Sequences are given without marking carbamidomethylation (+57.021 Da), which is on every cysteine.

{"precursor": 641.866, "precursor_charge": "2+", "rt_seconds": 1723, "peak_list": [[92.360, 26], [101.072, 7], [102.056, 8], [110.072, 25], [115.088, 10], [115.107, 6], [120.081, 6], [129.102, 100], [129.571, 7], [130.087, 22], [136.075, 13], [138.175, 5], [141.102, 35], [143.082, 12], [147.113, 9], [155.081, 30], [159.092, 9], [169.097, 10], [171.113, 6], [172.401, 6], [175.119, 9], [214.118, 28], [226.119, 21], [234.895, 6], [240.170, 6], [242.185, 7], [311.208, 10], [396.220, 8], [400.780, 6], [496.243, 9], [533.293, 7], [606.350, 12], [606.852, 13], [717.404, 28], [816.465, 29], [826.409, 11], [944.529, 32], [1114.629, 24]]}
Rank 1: APGLQVWRVEK
P(correct): 99%
Next best: none
Chemical formula: C59H95N17O15 | Calculated monoisotopic mass: 1281.7194 Da | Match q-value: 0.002 | From protein: Gelsolin (LOC106584171, A0A1S3PAL0) | Measured neutral mass: 1281.717 Da | Order not fixed by the main ion series: W7-E10
Identified fragments: 101.072 imm. Q, 102.056 imm. E, 129.102 y1-18, 130.087 y1-17, 141.102 a2, 147.113 y1, 159.092 imm. W, 169.097 b2, 226.119 b3, 606.350 y10^2, 606.852 y10^2 iso1, 717.404 y5, 816.465 y6, 944.529 y7, 1114.629 y9

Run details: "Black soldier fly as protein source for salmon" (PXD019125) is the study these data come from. Species of origin: Salmo salar. The study tested how diets with graded levels of black soldier fly larvae meal or paste, replacing part of the protein of a fishmeal and plant protein control diet, affect gut health, immune response and the skin mucus proteome of pre-smolt Atlantic salmon. Seven diets (two controls, three larvae meal levels, two larvae paste levels) were fed to triplicate tanks for seven weeks, and skin mucus from three fish per diet was analysed by label-free proteomics. Proteolysis: trypsin. Instrument used: Q Exactive. Fragmentation used: HCD.